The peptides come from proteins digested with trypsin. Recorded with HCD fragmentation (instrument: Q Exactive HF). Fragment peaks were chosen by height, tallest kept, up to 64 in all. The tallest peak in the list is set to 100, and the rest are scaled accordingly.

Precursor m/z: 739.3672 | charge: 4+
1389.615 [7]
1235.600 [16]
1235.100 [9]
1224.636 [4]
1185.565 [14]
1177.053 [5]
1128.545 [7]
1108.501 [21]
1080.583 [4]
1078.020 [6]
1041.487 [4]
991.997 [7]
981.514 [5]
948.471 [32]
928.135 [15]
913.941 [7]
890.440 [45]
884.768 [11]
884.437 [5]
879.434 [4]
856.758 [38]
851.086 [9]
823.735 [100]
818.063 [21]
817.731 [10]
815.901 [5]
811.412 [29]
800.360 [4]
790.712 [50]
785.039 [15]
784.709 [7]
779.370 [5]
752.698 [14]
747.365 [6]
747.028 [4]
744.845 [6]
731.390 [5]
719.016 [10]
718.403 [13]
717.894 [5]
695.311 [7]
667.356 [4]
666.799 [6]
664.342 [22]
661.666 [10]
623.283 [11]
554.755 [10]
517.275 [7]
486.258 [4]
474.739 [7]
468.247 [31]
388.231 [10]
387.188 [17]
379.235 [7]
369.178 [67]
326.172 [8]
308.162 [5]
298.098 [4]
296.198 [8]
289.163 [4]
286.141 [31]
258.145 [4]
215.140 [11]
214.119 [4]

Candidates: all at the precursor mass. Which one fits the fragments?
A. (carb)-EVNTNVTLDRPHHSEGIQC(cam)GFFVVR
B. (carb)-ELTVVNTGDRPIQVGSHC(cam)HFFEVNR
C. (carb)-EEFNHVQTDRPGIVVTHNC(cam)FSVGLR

B, i.e. (carb)-ELTVVNTGDRPIQVGSHC(cam)HFFEVNR. The counts of b and y ions that match are 3 for A, 30 for B and 1 for C.

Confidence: probable, 85%
Fragment annotation:
y2: 289.16
y3: 388.23
y4: 517.28
y5: 664.34
y6: 811.41
y7: 948.47
y7^2: 474.74
y8: 1108.50
y8^2: 554.76
y9^2: 623.28
y10^2: 666.80
y11: 1389.62
y11^2: 695.31
y12^2: 744.85
y15^2: 913.94
y16^2: 992.00
y16^3: 661.67
y18^2: 1078.02
y18^3: 719.02
y19^3: 752.70
y20^2: 1185.57
y20^3: 790.71
y21^2: 1235.10
y21^3: 823.74
y22^3: 856.76
y23^3: 890.44
y24^3: 928.14
b2: 286.14
b3: 387.19
b4: 486.26
y13-17^2: 800.36
y20-17^2: 1177.05
b3-18: 369.18
b4-18: 468.25
a2: 258.15
internal-VN: 214.12
internal-LT: 215.14
internal-HC(cam): 298.10
y21^2 M+1: 1235.60